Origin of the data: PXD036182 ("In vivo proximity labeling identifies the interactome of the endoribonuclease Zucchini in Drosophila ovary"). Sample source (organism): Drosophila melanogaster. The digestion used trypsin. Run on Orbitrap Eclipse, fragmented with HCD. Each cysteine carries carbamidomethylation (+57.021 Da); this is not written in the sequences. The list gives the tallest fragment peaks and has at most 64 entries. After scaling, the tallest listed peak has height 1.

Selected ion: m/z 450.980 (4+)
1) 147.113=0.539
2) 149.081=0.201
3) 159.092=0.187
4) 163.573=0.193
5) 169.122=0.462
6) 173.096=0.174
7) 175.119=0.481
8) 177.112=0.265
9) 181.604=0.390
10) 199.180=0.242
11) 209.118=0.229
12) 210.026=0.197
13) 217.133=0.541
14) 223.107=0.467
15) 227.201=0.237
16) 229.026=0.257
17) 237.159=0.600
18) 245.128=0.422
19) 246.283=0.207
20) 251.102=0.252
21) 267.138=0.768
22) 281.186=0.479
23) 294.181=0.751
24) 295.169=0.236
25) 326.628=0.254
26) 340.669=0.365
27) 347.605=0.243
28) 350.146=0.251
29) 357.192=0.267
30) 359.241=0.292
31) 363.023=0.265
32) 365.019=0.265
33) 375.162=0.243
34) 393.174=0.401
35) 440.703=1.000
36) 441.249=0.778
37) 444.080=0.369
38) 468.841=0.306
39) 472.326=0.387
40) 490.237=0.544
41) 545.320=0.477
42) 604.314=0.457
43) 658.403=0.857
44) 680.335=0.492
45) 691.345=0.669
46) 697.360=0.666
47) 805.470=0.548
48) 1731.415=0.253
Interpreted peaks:
- y1 +K, 147.113
- y2 +F, 294.181
- y3 +F, 441.249
- y4 +Y, 604.314
- y5 +S, 691.345
- b6, 680.335
- b6^2, 340.669
- b8-18^2, 440.703
- b9-18^2, 490.237
Putative peptide: KPDTTHMSVLSYFFK
Chance of being right: 90%
Mods: none
Chemical formula: C84H125N19O23S
Monoisotopic mass: 1799.8916 Da
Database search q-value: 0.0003
Source protein: Thioredoxin-related transmembrane protein 1 (Dmel\CG5554, A0A0B4LHC9)
Measured neutral mass: 1799.891 Da
Residues the ladder does not order: K1-H6, M7-L10